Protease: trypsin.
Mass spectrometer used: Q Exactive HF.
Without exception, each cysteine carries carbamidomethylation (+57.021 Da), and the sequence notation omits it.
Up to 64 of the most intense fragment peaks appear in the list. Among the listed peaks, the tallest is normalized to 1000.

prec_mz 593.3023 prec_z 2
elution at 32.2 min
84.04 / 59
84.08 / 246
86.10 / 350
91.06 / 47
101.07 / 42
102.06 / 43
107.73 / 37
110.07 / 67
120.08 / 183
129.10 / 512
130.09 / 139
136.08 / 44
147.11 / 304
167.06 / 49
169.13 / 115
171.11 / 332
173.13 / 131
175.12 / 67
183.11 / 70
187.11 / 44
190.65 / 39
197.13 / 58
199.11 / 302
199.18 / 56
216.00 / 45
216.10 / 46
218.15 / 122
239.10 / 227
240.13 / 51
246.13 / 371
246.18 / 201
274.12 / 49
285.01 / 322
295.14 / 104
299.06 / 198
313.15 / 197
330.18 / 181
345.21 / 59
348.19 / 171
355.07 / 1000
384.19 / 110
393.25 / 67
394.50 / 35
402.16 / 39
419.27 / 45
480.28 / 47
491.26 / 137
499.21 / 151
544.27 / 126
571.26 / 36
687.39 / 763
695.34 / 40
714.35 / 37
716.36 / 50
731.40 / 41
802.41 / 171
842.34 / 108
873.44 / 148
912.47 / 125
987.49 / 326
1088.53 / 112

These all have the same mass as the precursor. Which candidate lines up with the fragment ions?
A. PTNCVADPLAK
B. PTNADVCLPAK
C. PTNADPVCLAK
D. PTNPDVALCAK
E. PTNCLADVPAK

C; PTNADPVCLAK.

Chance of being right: 99%
Peak labels:
- Imm-K-NH3, 84.08
- Imm-L/I, 86.10
- y1-H2O, 129.10
- y1-NH3, 130.09
- y1, 147.11
- PV-CO internal, 169.13
- a2, 171.11
- PV internal, 197.13
- b2, 199.11
- TN internal, 216.10
- y2, 218.15
- CL-CO internal, 246.13
- CL internal, 274.12
- b3-H2O, 295.14
- b3, 313.15
- b4, 384.19
- y4, 491.26
- b5, 499.21
- y6, 687.39
- b7, 695.34
- y7, 802.41
- y8, 873.44
- y9, 987.49
- y10, 1088.53